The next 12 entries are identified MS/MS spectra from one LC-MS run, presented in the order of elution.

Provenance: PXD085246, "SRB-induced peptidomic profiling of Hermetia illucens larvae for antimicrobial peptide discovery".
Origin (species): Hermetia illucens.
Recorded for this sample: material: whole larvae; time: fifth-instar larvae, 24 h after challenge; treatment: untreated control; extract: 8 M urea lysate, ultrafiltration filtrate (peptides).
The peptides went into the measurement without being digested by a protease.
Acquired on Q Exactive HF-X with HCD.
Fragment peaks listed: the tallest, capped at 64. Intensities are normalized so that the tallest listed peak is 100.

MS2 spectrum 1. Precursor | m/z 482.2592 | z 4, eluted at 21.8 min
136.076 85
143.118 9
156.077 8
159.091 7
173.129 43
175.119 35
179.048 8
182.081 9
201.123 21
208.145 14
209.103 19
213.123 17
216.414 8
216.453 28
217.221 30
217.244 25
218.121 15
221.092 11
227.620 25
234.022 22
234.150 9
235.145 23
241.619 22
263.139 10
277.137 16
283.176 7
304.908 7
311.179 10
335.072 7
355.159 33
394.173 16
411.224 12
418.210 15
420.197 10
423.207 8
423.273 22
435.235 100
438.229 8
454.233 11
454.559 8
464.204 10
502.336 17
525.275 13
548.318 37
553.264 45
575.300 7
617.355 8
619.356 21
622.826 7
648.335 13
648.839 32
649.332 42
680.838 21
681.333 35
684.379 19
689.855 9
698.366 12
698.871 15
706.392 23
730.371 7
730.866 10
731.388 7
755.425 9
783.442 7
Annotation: y1+ 175.12; y3+ 435.24; y3++ 218.12; y4+ 548.32; y5+ 619.36; y6+ 706.39; b4++ 241.62; b5+ 553.26; b5++ 277.14; b14++ 689.86; y3-NH3+ 418.21; a5+ 525.28; int(PGK) 283.18; immonium Y 136.08
Peptide: GRMHAPGKGISQSALPYR
Confidence: 0.90
Mass error: +1.2 ppm
Cleavages seen: 7 of 17
Observed mass: 1925.008 Da
Residues whose order the peaks leave open: G1-H4, P6-Q12, P16-Y17

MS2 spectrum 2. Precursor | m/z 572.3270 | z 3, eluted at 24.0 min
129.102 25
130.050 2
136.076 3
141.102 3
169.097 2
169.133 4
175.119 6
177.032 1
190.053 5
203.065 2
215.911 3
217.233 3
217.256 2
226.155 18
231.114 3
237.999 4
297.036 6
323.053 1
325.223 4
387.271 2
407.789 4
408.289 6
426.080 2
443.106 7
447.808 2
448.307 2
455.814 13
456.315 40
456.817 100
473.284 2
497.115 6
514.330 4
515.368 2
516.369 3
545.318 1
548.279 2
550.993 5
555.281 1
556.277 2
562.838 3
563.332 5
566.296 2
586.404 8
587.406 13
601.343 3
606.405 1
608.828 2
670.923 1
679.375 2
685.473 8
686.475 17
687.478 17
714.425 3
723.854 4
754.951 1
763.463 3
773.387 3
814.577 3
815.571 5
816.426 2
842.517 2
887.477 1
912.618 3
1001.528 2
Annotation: y1+ 175.12; y4+ 473.28; y5+ 601.34; y6+ 714.43; y7+ 842.52; y10++ 606.41; y11++ 670.92; y13++ 763.46; b1+ 190.05; y13-NH3++ 754.95; precursor-CH4SO+++ 550.99
Peptide: [Acetyl]-M[Oxidation]NAEKLKKLQAQVR
Confidence: 0.90
Mass error: +1.9 ppm
Cleavages seen: 8 of 13
Observed mass: 1713.959 Da
Residues whose order the peaks leave open: N2-A3, K5-K7, A11-V13

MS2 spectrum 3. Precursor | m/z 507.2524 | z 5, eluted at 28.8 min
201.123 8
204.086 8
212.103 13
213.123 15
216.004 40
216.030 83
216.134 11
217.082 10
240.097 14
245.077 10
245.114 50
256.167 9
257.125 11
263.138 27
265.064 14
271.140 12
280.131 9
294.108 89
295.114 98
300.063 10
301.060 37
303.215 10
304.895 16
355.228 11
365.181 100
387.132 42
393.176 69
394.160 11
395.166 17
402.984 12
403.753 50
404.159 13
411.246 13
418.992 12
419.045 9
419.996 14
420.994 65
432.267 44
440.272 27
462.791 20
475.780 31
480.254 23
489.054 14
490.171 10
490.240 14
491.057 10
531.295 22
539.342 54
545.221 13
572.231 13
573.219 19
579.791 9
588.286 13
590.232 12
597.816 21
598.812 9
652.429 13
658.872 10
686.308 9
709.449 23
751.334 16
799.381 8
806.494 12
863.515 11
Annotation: y2+ 303.22; y3+ 440.27; y4+ 539.34; y5+ 652.43; y6+ 709.45; y6++ 355.23; y7+ 806.49; y7++ 403.75; y8+ 863.52; y8++ 432.27; y9++ 475.78; y11++ 597.82; b2+ 257.13; b3+ 404.16; b4+ 590.23; b9++ 588.29; y10-H2O++ 531.30; y14-NH3++ 799.38; b2-NH3+ 240.10; b3-NH3+ 387.13; b4-H2O+ 572.23; b4-NH3+ 573.22; b5-NH3+ 686.31; int(GPG) 212.10
Peptide: QQM[Oxidation]WISKQEYDESGPGIVHRK
Confidence: 0.99
Mass error: +1.1 ppm
Cleavages seen: 13 of 20
Observed mass: 2531.226 Da
Residues whose order the peaks leave open: I5-E9, D11-E12, R20-K21

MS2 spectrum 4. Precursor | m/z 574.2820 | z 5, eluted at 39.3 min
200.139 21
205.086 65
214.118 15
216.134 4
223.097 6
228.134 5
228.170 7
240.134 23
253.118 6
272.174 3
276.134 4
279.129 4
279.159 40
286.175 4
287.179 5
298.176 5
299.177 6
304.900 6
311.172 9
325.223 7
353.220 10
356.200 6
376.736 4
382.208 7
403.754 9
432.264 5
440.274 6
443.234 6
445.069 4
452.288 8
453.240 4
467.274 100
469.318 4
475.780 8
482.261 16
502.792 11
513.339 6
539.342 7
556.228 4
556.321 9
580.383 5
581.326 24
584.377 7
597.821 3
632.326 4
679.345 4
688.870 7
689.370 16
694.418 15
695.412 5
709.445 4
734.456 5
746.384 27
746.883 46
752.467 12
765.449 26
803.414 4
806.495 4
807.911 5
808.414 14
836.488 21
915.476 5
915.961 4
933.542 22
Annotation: y3+ 440.27; y4+ 539.34; y6+ 709.45; y7+ 806.50; y7++ 403.75; y8++ 432.26; y9++ 475.78; y11++ 597.82; y12++ 679.35; y12+++ 453.24; y14++ 807.91; y16++ 915.48; y9-NH3+ 933.54; y9-NH3++ 467.27
Peptide: STFQQM[Oxidation]WISKQEYDESGPGIVHRK
Confidence: 0.90
Mass error: +1.0 ppm
Cleavages seen: 10 of 23
Observed mass: 2866.374 Da
Residues whose order the peaks leave open: S1-I8, S9-K10, Q11-E12, D14-E15, G19-I20, H22-K24

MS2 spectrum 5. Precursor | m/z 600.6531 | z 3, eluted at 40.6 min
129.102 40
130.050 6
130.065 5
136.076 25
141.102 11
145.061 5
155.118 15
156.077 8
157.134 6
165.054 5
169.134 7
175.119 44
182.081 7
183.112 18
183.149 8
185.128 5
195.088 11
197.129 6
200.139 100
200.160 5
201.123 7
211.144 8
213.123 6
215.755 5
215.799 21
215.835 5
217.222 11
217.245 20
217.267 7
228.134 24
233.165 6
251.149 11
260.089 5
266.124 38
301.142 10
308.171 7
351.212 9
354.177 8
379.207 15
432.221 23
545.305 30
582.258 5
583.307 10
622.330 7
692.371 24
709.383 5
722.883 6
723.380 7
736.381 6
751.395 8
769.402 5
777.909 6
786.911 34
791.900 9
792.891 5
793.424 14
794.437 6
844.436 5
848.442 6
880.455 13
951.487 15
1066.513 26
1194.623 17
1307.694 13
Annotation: y1+ 175.12; y3+ 432.22; y4+ 545.31; y5+ 692.37; y6+ 793.42; y7+ 880.46; y8+ 951.49; y9+ 1066.51; y10+ 1194.62; y11+ 1307.69; y12++ 722.88; y13++ 751.40; y14++ 786.91; b2+ 228.13; y14-H2O++ 777.91; a2+ 200.14; int(IA-CO) 157.13; int(IA) 185.13; int(GH) 195.09; int(HL) 251.15; int(AGH) 266.12; int(GHL) 308.17; int(IAGH) 379.21; y12++ 13C 723.38
Peptide: NIAGHLKDASTFIQER
Confidence: 0.99
Mass error: +2.7 ppm
Cleavages seen: 13 of 15
Observed mass: 1798.937 Da
Residues whose order the peaks leave open: N1-I2, Q14-E15

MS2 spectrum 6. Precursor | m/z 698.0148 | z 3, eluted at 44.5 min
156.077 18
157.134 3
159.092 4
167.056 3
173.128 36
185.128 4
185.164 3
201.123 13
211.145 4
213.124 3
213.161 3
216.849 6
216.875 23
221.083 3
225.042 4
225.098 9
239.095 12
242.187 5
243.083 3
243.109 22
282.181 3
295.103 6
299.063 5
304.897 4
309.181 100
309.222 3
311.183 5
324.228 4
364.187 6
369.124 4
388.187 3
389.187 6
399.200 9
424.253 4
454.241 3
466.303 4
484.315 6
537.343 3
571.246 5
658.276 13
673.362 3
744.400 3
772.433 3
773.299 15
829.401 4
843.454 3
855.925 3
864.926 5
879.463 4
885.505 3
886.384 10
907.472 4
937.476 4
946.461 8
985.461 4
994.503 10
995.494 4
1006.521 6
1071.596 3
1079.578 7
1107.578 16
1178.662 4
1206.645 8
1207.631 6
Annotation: y1+ 156.08; y2+ 243.11; y4+ 399.20; y6+ 571.25; y7+ 658.28; y8+ 773.30; y9+ 886.38; y10+ 985.46; y17++ 829.40; y18++ 864.93; y19++ 946.46; b2+ 201.12; b3+ 364.19; b9+ 937.48; b10+ 994.50; b11+ 1107.58; b12+ 1206.65; y2-H2O+ 225.10; y18-H2O++ 855.93; a2+ 173.13; a11+ 1079.58; int(IV-CO) 185.16; int(IV) 213.16
Peptide: SLYASGRTTGIVLDSGDGVSH
Confidence: 0.99
Mass error: -0.3 ppm
Cleavages seen: 13 of 20
Observed mass: 2091.023 Da
Residues whose order the peaks leave open: S1-L2, S5-T9, G16-D17, G18-V19

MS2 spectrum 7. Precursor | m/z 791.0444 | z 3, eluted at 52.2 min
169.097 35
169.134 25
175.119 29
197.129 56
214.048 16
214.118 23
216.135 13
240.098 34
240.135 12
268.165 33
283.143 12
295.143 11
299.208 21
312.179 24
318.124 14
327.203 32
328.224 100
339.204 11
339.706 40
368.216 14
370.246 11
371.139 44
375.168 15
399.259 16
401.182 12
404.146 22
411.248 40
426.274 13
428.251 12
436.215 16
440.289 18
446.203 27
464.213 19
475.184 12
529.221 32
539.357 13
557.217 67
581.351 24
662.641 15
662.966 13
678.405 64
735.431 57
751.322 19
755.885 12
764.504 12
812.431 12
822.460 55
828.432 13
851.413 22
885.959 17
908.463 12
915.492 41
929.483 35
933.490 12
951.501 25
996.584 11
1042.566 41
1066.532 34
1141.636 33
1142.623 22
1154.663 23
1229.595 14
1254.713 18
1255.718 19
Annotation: y1+ 175.12; y2+ 312.18; y3+ 411.25; y5+ 581.35; y6+ 678.41; y6++ 339.71; y7+ 735.43; y7++ 368.22; y8+ 822.46; y9+ 951.50; y10+ 1066.53; y11+ 1229.60; y15++ 851.41; b2+ 240.10; b3+ 371.14; b4+ 557.22; y9-H2O+ 933.49; a4+ 529.22; int(PGI) 268.17
Peptide: [Gln->pyro-Glu]-QQMWISKQEYDESGPGIVHR
Confidence: 0.99
Mass error: +2.1 ppm
Cleavages seen: 14 of 19
Observed mass: 2370.111 Da
Residues whose order the peaks leave open: Q1-Q2, S6-E9, G16-I17

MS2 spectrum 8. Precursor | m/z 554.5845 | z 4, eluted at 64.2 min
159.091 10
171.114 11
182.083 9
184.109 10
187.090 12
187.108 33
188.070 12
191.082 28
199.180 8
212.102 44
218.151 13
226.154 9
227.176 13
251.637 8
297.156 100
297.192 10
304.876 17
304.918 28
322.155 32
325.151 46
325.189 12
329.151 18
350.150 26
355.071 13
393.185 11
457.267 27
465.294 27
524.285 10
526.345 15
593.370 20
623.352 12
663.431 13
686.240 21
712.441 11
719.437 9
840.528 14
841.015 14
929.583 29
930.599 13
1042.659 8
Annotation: y2+ 218.15; y8+ 929.58; y8++ 465.29; y9+ 1042.66; y12++ 663.43; y15++ 841.02; y16+++ 593.37; b4+ 325.15; a4+ 297.16; int(LPN) 325.19; int(PNIQA) 524.29; int(PNIQAV) 623.35; int(PKKTEK) 712.44
Peptide: [Gln->pyro-Glu]-QGGVLPNIQAVLLPKKTEKKA
Confidence: 0.90
Mass error: -0.5 ppm
Cleavages seen: 7 of 20
Observed mass: 2214.309 Da
Residues whose order the peaks leave open: Q1-V4, N7-Q9, A10-L12, P14-K19, K20-A21

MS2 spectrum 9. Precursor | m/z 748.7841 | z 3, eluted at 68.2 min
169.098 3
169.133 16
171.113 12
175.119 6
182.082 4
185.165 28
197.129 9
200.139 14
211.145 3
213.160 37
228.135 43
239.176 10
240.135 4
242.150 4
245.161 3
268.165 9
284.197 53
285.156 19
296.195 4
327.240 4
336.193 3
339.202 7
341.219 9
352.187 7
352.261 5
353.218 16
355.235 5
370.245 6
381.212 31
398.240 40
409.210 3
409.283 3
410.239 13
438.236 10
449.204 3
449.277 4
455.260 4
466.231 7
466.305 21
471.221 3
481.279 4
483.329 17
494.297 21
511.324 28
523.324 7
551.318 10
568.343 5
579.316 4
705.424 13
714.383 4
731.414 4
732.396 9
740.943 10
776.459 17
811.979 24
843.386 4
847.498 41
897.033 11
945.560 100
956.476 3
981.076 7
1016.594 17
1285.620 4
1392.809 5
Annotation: y1+ 175.12; y14++ 705.42; y15++ 740.94; y16++ 776.46; y17++ 811.98; y18++ 847.50; y19++ 897.03; y20++ 945.56; y21++ 981.08; y22++ 1016.59; b2+ 213.16; b3+ 284.20; b4+ 355.24; y14-NH3+ 1392.81; a2+ 185.17; a4+ 327.24; int(AP) 169.10; int(PV-CO) 169.13; int(VA) 171.11; int(PV) 197.13; int(PI) 211.15; int(AAP) 240.14; int(VAA) 242.15; int(APV) 268.17; int(AAAA) 285.16; int(VAAP) 339.20; int(AAPI) 353.22; int(PVAAA) 410.24; int(PVAAAA) 481.28
Peptide: LVAAPVAAAAPVFAARAAPIVAAR
Confidence: 0.90
Mass error: +1.7 ppm
Cleavages seen: 10 of 23
Observed mass: 2243.330 Da
Residues whose order the peaks leave open: L1-V2, P11-A23

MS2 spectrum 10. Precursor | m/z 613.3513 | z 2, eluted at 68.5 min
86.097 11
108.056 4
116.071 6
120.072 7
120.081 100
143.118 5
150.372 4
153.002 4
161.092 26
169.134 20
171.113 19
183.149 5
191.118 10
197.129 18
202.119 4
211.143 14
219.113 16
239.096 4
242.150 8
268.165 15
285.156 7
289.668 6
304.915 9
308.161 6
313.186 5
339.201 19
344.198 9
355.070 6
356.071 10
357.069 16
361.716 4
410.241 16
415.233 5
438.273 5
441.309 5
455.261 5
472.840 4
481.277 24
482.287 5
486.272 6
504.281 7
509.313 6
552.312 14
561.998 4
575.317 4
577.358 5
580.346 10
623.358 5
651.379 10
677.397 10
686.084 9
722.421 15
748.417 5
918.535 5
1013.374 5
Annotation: y2+ 161.09; y3+ 308.16; y5+ 504.28; y6+ 575.32; b2+ 171.11; b3+ 242.15; b4+ 339.20; b5+ 438.27; b6+ 509.31; b7+ 580.35; b8+ 651.38; b9+ 722.42; b11+ 918.54; a2+ 143.12; int(PV-CO) 169.13; int(FA-CO) 191.12; int(PV) 197.13; int(FA) 219.11; int(APV) 268.17; int(AAAA) 285.16; int(VAAA) 313.19; int(PVF) 344.20; int(PVAAA) 410.24; int(APVF) 415.23; int(PVAAAA) 481.28; immonium F 120.08
Peptide: VAAPVAAAAPVFAA
Confidence: 0.99
Mass error: +1.1 ppm
Cleavages seen: 10 of 13
Observed mass: 1224.688 Da
Residues whose order the peaks leave open: V1-A2, P10-V11

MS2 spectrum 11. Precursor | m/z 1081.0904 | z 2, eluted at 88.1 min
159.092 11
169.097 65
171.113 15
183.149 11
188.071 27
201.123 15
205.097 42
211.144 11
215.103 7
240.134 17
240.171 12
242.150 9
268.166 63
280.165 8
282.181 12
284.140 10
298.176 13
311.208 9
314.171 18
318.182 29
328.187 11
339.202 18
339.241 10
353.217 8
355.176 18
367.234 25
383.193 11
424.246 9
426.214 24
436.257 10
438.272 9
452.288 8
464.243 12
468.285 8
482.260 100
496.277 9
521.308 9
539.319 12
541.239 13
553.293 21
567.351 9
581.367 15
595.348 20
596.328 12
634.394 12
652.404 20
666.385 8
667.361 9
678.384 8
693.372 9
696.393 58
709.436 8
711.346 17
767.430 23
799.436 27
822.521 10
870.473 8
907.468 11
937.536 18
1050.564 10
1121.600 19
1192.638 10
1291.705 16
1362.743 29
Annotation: y1+ 205.10; y2+ 318.18; y7+ 799.44; y8+ 870.47; b2+ 171.11; b3+ 242.15; b4+ 339.20; b5+ 452.29; b6+ 539.32; b7+ 652.40; b10+ 937.54; b13+ 1291.71; b14+ 1362.74; b6-H2O+ 521.31; b7-H2O+ 634.39; a4+ 311.21; int(AAP) 240.13; int(VAP) 268.17; int(PLS-H2O) 280.17; int(APL) 282.18; int(PLS) 298.18; int(VVD) 314.17; int(VDL) 328.19; int(PWA) 355.18; int(PAVV) 367.23; int(GLDP) 383.19; int(PWAA) 426.21; int(PLSLG) 468.29; int(PAVVD) 482.26; int(PLSLGL) 581.37; int(PAVVDL) 595.35; immonium W 159.09
Peptide: AVAPLSLGLDPWAAPAVVDLW
Confidence: 0.99
Mass error: +2.0 ppm
Cleavages seen: 11 of 20
Observed mass: 2160.166 Da
Residues whose order the peaks leave open: A1-V2, G8-D10, P11-A13, P15-D19

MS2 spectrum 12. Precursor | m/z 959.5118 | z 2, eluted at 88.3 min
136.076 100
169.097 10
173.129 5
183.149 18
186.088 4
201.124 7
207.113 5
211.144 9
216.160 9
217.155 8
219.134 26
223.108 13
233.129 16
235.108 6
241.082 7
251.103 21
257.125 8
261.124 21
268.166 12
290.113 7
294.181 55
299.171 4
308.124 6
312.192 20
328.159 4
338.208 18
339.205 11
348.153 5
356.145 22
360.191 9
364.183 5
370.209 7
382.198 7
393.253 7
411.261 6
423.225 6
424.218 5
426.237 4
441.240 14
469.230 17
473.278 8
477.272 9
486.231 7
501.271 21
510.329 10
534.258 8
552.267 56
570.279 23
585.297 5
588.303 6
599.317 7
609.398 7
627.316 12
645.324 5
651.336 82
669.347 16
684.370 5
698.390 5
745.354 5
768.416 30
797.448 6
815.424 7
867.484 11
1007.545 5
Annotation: y2+ 219.13; y3+ 382.20; b3+ 356.15; b4+ 469.23; b5+ 570.28; b6+ 669.35; b7+ 768.42; b8+ 867.48; y2-H2O+ 201.12; y3-H2O+ 364.18; b2-H2O+ 241.08; b5-H2O+ 552.27; b6-H2O+ 651.34; b10-H2O+ 1007.55; int(PI-CO) 183.15; int(GQ) 186.09; int(AY-CO) 207.11; int(PI) 211.14; int(YS-CO) 223.11; int(AY) 235.11; int(YS) 251.10; int(AGQ) 257.13; int(PIT-H2O) 294.18; int(GQI) 299.17; int(PIT) 312.19; int(AGQI) 370.21; int(PITV) 411.26; int(PITVV) 510.33; int(PITVVV) 609.40; immonium Y 136.08
Peptide: [Acetyl]-SEPITVVVTGAAGQIAYSL
Confidence: 0.90
Mass error: -0.2 ppm
Cleavages seen: 8 of 18
Observed mass: 1917.009 Da
Residues whose order the peaks leave open: S1-P3, T9-A16, S18-L19